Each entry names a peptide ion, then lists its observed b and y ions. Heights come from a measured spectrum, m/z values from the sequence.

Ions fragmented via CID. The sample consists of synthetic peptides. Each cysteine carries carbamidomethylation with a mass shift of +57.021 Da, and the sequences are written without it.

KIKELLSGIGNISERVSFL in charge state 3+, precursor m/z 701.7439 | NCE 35
242.186:0.052 [b2]
250.166:0.008 [b4 2+]
279.170:0.150 [y2]
311.190:0.006 [y5 2+]
363.250:0.011 [b6 2+]
366.202:0.063 [y3]
370.281:0.039 [b3]
419.227:0.025 [y7 2+]
435.276:0.033 [b8 2+]
465.271:0.047 [y4]
491.818:0.113 [b9 2+]
499.324:0.057 [b4]
520.329:0.052 [b10 2+]
532.790:0.044 [y9 2+]
561.301:0.074 [y10 2+]
577.351:0.311 [b11 2+]
612.408:0.159 [b5]
617.843:0.095 [y11 2+]
621.372:0.186 [y5]
633.893:0.773 [b12 2+]
646.354:0.165 [y12 2+]
677.409:0.198 [b13 2+]
725.492:0.079 [b6]
746.412:0.064 [y14 2+]
750.414:0.155 [y6]
802.954:0.065 [y15 2+]
812.524:0.080 [b7]
819.981:0.257 [b15 2+]
837.446:0.990 [y7]
867.475:0.060 [y16 2+]
869.515:0.584 [b16 2+]
869.545:0.584 [b8]
913.031:0.636 [b17 2+]
931.523:0.216 [y17 2+]
950.531:0.171 [y8]
982.630:0.083 [b9]
986.565:1.000 [b18 2+]
1039.651:0.037 [b10]
1064.573:0.070 [y9]
1121.595:0.187 [y10]
1153.694:0.030 [b11]
1234.679:0.017 [y11]
1266.778:0.008 [b12]
1291.700:0.010 [y12]
1378.733:0.002 [y13]
1491.817:0.003 [y14]

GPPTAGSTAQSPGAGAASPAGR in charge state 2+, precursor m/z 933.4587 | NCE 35
303.178:0.002 [y3]
353.182:0.025 [b4]
400.230:0.179 [y4]
424.219:0.048 [b5]
481.241:0.030 [b6]
487.262:0.148 [y5]
558.299:0.072 [y6]
568.273:0.019 [b7]
629.337:0.051 [y7]
669.320:0.028 [b8]
686.358:0.215 [y8]
693.342:0.002 [y16 2+]
740.357:0.068 [b9]
757.371:0.059 [y18 2+]
757.395:0.059 [y9]
814.417:0.074 [y10]
856.422:0.088 [y20 2+]
868.416:0.156 [b10]
904.948:0.004 [y21 2+]
911.469:1.000 [y11]
955.448:0.136 [b11]
998.501:0.509 [y12]
1052.501:0.012 [b12]
1109.522:0.109 [b13]
1126.560:0.296 [y13]
1180.559:0.098 [b14]
1197.597:0.278 [y14]
1237.581:0.036 [b15]
1298.645:0.137 [y15]
1308.618:0.059 [b16]
1379.655:0.100 [b17]
1385.677:0.080 [y16]
1442.698:0.267 [y17]
1466.687:0.143 [b18]
1513.735:0.068 [y18]
1614.783:0.026 [y19]
1634.777:0.022 [b20]

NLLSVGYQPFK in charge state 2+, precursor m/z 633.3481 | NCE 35
228.134:0.163 [b2]
294.181:0.015 [y2]
341.218:0.397 [b3]
370.192:0.001 [y6 2+]
391.234:0.419 [y3]
419.727:0.002 [y7 2+]
428.250:0.143 [b4]
463.243:0.004 [y8 2+]
519.293:0.114 [y4]
519.785:0.129 [y9 2+]
527.319:0.088 [b5]
576.327:0.019 [y10 2+]
584.340:0.085 [b6]
682.356:0.225 [y5]
739.377:0.909 [y6]
747.404:0.059 [b7]
838.446:0.313 [y7]
875.462:0.223 [b8]
925.478:1.000 [y8]
972.515:0.012 [b9]
1038.562:0.603 [y9]
1119.583:0.120 [b10]
1151.646:0.001 [y10]

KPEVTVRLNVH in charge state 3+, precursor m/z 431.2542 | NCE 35
156.077:0.198 [y1]
185.098:0.001 [y3 2+]
226.155:0.033 [b2]
255.145:0.016 [y2]
278.160:0.001 [b5 2+]
319.690:0.002 [y5 2+]
355.198:0.004 [b3]
369.188:0.012 [y3]
369.224:0.012 [y6 2+]
419.748:0.122 [y7 2+]
454.266:0.010 [b4]
462.287:0.027 [b8 2+]
469.283:0.028 [y8 2+]
482.272:0.014 [y4]
519.309:0.085 [b9 2+]
533.804:0.123 [y9 2+]
555.314:0.138 [b5]
568.843:0.483 [b10 2+]
582.330:1.000 [y10 2+]
638.373:0.011 [y5]
654.382:0.005 [b6]
737.442:0.009 [y6]
810.483:0.001 [b7]
838.489:0.023 [y7]
937.558:0.019 [y8]
1037.610:0.005 [b9]
1066.600:0.003 [y9]

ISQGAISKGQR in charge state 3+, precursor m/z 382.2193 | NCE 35
175.119:0.002 [y1]
201.123:0.081 [b2]
244.651:0.002 [y4 2+]
288.167:0.011 [y5 2+]
303.178:0.001 [y2]
329.182:0.005 [b3]
344.709:0.020 [y6 2+]
360.199:0.013 [y3]
386.203:0.001 [b4]
408.738:0.205 [y8 2+]
457.241:0.003 [b5]
472.767:0.688 [y9 2+]
485.769:0.001 [b10 2+]
488.294:0.003 [y4]
516.283:1.000 [y10 2+]
570.325:0.001 [b6]
575.326:0.008 [y5]
657.357:0.001 [b7]
688.410:0.002 [y6]
759.447:0.001 [y7]
816.469:0.002 [y8]

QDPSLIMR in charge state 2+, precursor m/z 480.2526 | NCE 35
175.119:0.083 [y1]
244.093:0.382 [b2]
306.159:1.000 [y2]
310.183:0.003 [y5 2+]
341.146:0.038 [b3]
358.710:0.638 [y6 2+]
419.243:0.743 [y3]
428.178:0.008 [b4]
532.328:0.081 [y4]
541.262:0.018 [b5]
619.360:0.067 [y5]
654.346:0.034 [b6]
716.412:0.973 [y6]
785.386:0.030 [b7]
831.439:0.032 [y7]

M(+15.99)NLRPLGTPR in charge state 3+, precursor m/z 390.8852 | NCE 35
136.589:0.029 [y2 2+]
175.119:0.063 [y1]
187.113:0.018 [y3 2+]
215.624:0.010 [y4 2+]
262.086:0.235 [b2]
266.139:0.358 [b4 2+]
272.166:0.194 [y5 2+]
272.172:0.194 [y2]
314.665:0.044 [b5 2+]
320.692:0.417 [y6 2+]
371.207:0.192 [b6 2+]
373.219:0.262 [y3]
375.170:0.146 [b3]
398.743:0.608 [y7 2+]
399.718:0.416 [b7 2+]
430.241:0.492 [y4]
450.242:0.044 [b8 2+]
455.285:1.000 [y8 2+]
512.307:0.835 [y9 2+]
531.271:0.142 [b4]
543.325:0.065 [y5]
628.324:0.003 [b5]
640.378:0.195 [y6]
741.408:0.004 [b6]
798.429:0.001 [b7]
899.477:0.001 [b8]

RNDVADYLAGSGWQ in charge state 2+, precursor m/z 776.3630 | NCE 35
271.151:0.006 [b2]
333.156:0.084 [y2]
386.178:0.055 [b3]
390.177:0.089 [y3]
474.233:0.005 [b8 2+]
477.209:0.078 [y4]
485.247:0.142 [b4]
509.751:0.019 [b9 2+]
534.231:0.407 [y5]
538.262:0.013 [b10 2+]
556.284:0.157 [b5]
581.778:0.013 [b11 2+]
605.268:0.567 [y6]
610.289:0.016 [b12 2+]
671.311:0.245 [b6]
703.328:0.318 [b13 2+]
718.352:0.292 [y7]
834.374:0.354 [b7]
881.415:0.145 [y8]
947.458:0.784 [b8]
996.442:0.101 [y9]
1018.495:1.000 [b9]
1067.479:0.122 [y10]
1075.517:0.172 [b10]
1162.549:0.416 [b11]
1166.548:0.016 [y11]
1219.570:0.208 [b12]
1281.575:0.009 [y12]
1395.618:0.001 [y13]
1405.650:0.255 [b13]

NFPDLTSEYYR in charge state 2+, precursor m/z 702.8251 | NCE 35
262.119:0.103 [b2]
338.182:0.016 [y2]
359.164:0.012 [y5 2+]
359.171:0.012 [b3]
466.230:0.002 [y7 2+]
474.198:0.005 [b4]
501.246:0.030 [y3]
523.743:0.002 [y8 2+]
572.269:1.000 [y9 2+]
587.282:0.039 [b5]
630.288:0.024 [y4]
645.804:0.077 [y10 2+]
688.330:0.043 [b6]
717.320:0.083 [y5]
775.362:0.007 [b7]
818.368:0.096 [y6]
904.405:0.012 [b8]
931.452:0.032 [y7]
1046.479:0.027 [y8]
1067.468:0.010 [b9]
1143.532:0.785 [y9]
1230.531:0.009 [b10]
1290.600:0.001 [y10]

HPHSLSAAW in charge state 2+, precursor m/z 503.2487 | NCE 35
205.097:0.324 [y1]
230.109:0.013 [b4 2+]
235.119:0.193 [b2]
276.134:0.139 [y2]
286.651:0.004 [b5 2+]
330.167:0.009 [b6 2+]
347.171:0.019 [y3]
365.685:0.113 [b7 2+]
372.178:0.012 [b3]
386.193:0.002 [y7 2+]
401.204:0.572 [b8 2+]
434.203:0.039 [y4]
459.210:0.011 [b4]
547.287:0.011 [y5]
572.294:0.045 [b5]
634.320:0.013 [y6]
659.326:0.046 [b6]
730.363:0.214 [b7]
771.378:0.209 [y7]
801.400:1.000 [b8]
868.431:0.057 [y8]

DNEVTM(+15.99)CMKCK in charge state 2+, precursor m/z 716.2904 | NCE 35
230.077:0.089 [b2]
307.143:0.248 [y2]
359.120:0.302 [b3]
435.238:0.090 [y3]
437.176:0.014 [y6 2+]
458.188:0.097 [b4]
487.700:0.052 [y7 2+]
537.234:0.187 [y8 2+]
559.236:0.066 [b5]
563.222:0.015 [b9 2+]
566.279:0.080 [y4]
601.755:0.172 [y9 2+]
643.238:0.024 [b10 2+]
658.777:1.000 [y10 2+]
706.271:0.084 [b6]
726.310:0.169 [y5]
866.302:0.024 [b7]
873.345:0.222 [y6]
974.393:0.748 [y7]
997.342:0.059 [b8]
1073.461:0.212 [y8]
1125.437:0.035 [b9]
1202.504:0.020 [y9]
1285.468:0.100 [b10]
1316.547:0.001 [y10]

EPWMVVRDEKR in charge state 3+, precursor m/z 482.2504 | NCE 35
152.111:0.061 [y2 2+]
175.119:0.073 [y1]
216.632:0.228 [y3 2+]
227.103:0.009 [b2]
274.145:0.008 [y4 2+]
303.214:0.109 [y2]
352.196:0.263 [y5 2+]
401.730:0.892 [y6 2+]
432.257:0.030 [y3]
451.264:1.000 [y7 2+]
507.247:0.004 [b8 2+]
516.785:0.691 [y8 2+]
544.222:0.006 [b4]
547.283:0.045 [y4]
571.769:0.038 [b9 2+]
609.824:0.905 [y9 2+]
635.816:0.044 [b10 2+]
643.291:0.002 [b5]
658.351:0.020 [y10 2+]
703.385:0.016 [y5]
802.453:0.001 [y6]
898.460:0.005 [b7]
1142.530:0.004 [b9]

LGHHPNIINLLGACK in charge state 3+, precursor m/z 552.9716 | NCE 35
171.113:0.007 [b2]
218.105:0.001 [y4 2+]
223.119:0.001 [b4 2+]
274.647:0.034 [y5 2+]
307.143:0.091 [y2]
308.172:0.030 [b3]
328.667:0.085 [b6 2+]
331.189:0.019 [y6 2+]
378.181:0.083 [y3]
385.209:0.491 [b7 2+]
388.210:0.043 [y7 2+]
435.202:0.923 [y4]
441.751:0.639 [b8 2+]
445.231:0.204 [b4]
498.772:1.000 [b9 2+]
501.294:0.009 [y9 2+]
548.286:0.150 [y5]
558.316:0.006 [y10 2+]
606.842:0.221 [y11 2+]
611.856:0.491 [b11 2+]
640.367:0.106 [b12 2+]
656.326:0.052 [b6]
661.370:0.207 [y6]
675.886:0.062 [b13 2+]
743.901:0.061 [y13 2+]
755.901:0.052 [b14 2+]
769.410:0.193 [b7]
772.412:0.048 [y14 2+]
775.413:0.728 [y7]
882.494:0.095 [b8]
888.497:0.090 [y8]
996.537:0.055 [b9]
1001.581:0.016 [y9]
1109.621:0.030 [b10]
1115.624:0.001 [y10]
1212.677:0.003 [y11]
1222.705:0.001 [b11]
1350.764:0.001 [b13]

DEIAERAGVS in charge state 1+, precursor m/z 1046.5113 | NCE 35
358.161:0.014 [b3]
429.198:0.009 [b4]
489.278:0.108 [y5]
558.241:0.013 [b5]
618.321:0.016 [y6]
689.358:0.022 [y7]
714.342:0.117 [b6]
785.379:0.032 [b7]
802.442:0.340 [y8]
842.400:0.054 [b8]
931.484:1.000 [y9]
941.469:0.285 [b9]